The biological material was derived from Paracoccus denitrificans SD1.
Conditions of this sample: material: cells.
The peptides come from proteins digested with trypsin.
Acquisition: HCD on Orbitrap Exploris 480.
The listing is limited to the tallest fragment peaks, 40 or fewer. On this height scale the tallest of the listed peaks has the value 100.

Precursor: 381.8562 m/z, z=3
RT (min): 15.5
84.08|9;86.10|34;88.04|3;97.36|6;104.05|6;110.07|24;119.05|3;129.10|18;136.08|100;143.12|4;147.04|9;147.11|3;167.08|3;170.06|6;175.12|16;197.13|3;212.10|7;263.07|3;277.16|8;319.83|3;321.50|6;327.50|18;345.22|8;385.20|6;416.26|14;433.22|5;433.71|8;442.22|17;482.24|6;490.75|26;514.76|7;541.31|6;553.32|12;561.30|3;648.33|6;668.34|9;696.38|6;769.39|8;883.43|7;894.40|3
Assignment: YPNTDHAGLR
Assignment confidence: 0.99
Mods: none
Precursor mass error: -0.1 ppm
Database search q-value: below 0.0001
Peak labels: 86.10 immonium L/I | 88.04 immonium D | 110.07 immonium H | 136.08 immonium Y | 175.12 y1 | 212.10 int(PN) | 277.16 y5 2+ | 327.50 y9 3+ | 345.22 y3 | 385.20 y7 2+ | 416.26 y4 | 433.22 y8-H2O 2+ | 433.71 y8-NH3 2+ | 442.22 y8 2+ | 482.24 y9-NH3 2+ | 490.75 y9 2+ | 553.32 y5 | 668.34 y6 | 769.39 y7 | 883.43 y8